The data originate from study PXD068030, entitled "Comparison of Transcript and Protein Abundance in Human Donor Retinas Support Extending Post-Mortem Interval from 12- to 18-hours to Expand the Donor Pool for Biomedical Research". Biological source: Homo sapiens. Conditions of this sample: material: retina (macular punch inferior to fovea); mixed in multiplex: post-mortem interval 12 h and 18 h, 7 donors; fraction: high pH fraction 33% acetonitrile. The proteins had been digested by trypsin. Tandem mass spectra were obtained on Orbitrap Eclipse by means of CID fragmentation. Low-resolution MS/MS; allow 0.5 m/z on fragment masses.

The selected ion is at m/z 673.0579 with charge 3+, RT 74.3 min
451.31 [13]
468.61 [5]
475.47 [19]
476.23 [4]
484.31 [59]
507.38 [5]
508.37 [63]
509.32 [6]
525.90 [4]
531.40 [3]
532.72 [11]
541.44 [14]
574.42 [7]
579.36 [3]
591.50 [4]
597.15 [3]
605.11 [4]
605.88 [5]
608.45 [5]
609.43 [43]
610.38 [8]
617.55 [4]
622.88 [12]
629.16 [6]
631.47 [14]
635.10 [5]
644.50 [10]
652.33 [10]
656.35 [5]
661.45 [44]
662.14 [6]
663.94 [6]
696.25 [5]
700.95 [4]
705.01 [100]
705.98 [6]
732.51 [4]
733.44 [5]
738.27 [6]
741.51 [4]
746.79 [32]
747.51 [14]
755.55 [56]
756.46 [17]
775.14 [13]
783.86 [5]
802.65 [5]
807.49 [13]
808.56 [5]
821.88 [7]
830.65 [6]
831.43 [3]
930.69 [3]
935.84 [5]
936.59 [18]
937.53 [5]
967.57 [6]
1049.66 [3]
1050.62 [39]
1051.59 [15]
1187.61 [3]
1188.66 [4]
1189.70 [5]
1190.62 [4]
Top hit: [TMTpro]-IILYENPNFTGK[TMTpro], firm
Modifications: a TMTpro tag on the N-terminus and a TMTpro tag on K12; Molecular formula: C82[13C]14H151N17[15N]4O25; Precursor error: -1.1 ppm; Intensity explained: 67%; Backbone bonds with an ion: 10 of 11; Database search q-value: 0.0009; Source protein: Beta-crystallin B2 (CRYBB2, P43320); Position in protein: 109-120; Taxon: Homo sapiens
Peak assignments: 705.01 (b9^2), 508.37 (y2), 484.31 (y6^2), 755.55 (b10^2), 609.43 (y3), 1050.62 (b6), 475.47 (y6-H2O^2), 936.59 (b5), 756.46 (y4), 1051.59 (b6 iso1), 541.44 (y7^2), 631.47 (b8^2), 451.31 (y1), 775.14 (b11-H2O^2), 807.49 (b4), 644.50 (b3), 610.38 (y3 iso1), 574.42 (b7^2), 509.32 (y2 iso1), 967.57 (y6), 937.53 (b5 iso1), 808.56 (b4 iso1), 605.88 (y8^2), 525.90 (b6^2), 531.40 (b2)